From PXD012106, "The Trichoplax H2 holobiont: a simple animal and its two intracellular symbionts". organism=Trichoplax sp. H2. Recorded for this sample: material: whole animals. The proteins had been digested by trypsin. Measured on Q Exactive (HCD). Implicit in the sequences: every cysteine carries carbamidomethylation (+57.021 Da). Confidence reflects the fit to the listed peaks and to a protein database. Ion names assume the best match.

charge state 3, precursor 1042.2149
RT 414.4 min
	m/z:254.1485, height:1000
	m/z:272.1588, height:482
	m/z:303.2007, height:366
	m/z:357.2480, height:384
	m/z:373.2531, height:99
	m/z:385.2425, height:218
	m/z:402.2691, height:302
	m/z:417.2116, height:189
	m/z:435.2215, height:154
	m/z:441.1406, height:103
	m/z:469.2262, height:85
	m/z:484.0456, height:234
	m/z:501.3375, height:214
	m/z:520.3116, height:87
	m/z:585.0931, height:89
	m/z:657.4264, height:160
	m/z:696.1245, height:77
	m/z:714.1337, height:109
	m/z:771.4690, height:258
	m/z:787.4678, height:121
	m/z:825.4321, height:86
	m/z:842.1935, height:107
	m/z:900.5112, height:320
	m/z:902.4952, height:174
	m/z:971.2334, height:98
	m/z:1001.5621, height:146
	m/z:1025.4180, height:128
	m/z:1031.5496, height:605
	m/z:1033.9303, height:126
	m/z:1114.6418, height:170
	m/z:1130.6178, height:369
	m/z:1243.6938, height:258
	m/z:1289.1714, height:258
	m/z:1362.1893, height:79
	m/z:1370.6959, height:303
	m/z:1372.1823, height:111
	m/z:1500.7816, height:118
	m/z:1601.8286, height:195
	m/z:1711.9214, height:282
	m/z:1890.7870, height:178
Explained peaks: {"b3-H2O": 254.1485, "b3": 272.1588, "y3": 303.2007, "a4": 357.2480, "b4": 385.2425, "y4": 402.2691, "internal-SAIY": 435.2215, "internal-PIEE": 469.2262, "y5": 501.3375, "y7": 657.4264, "y8": 771.4690, "y9": 900.5112, "y10": 1031.5496, "y11": 1130.6178, "y12": 1243.6938, "y24++": 1289.1714, "b25++": 1362.1893, "y25++": 1370.6959, "y16": 1711.9214}
Sequence: LSAIYGGTYMLDKPIEELVMENGVVVGVK, 0.90
Monoisotopic mass: 3123.6236 Da
Error: -0.2 ppm
Explained intensity: 69%
From protein: Rab GDP dissociation inhibitor (TRIADDRAFT_35792, B3RUT3)
Neutral mass: 3123.623 Da
Order not shown by the fragments: L1-A3, G6-K13, P14-E17, G23-V24, G27-K29